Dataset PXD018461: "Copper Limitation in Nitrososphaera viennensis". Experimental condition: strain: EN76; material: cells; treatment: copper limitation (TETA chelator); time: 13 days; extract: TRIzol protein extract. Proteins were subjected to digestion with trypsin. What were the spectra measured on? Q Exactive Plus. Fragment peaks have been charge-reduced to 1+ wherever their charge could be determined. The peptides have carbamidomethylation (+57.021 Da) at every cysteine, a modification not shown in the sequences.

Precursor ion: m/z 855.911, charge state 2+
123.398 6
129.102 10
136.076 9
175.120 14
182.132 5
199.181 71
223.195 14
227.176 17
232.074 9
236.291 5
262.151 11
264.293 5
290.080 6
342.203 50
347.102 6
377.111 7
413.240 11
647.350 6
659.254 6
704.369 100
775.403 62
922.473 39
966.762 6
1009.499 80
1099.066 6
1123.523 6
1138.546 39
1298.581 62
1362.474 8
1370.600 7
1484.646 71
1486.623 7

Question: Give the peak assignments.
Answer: y1 175.120, a2 199.181, b2 227.176, int(AC) 232.074, y2 262.151, int(CE) 290.080, b3 342.203, int(DAC) 347.102, int(CES) 377.111, b4 413.240, y6 647.350, y7 704.369, y8 775.403, y9 922.473, y10 1009.499, y11 1138.546, y12 1298.581, y14 1484.646

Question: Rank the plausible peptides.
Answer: LLDACESFAGSQGLSR (99%)

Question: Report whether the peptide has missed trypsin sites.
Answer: No missed sites.

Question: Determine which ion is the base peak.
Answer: m/z 704.369 is assigned as y7, that is, the last 7 residues (GSQGLSR), charge 1+.

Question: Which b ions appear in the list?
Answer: b2, b3 and b4.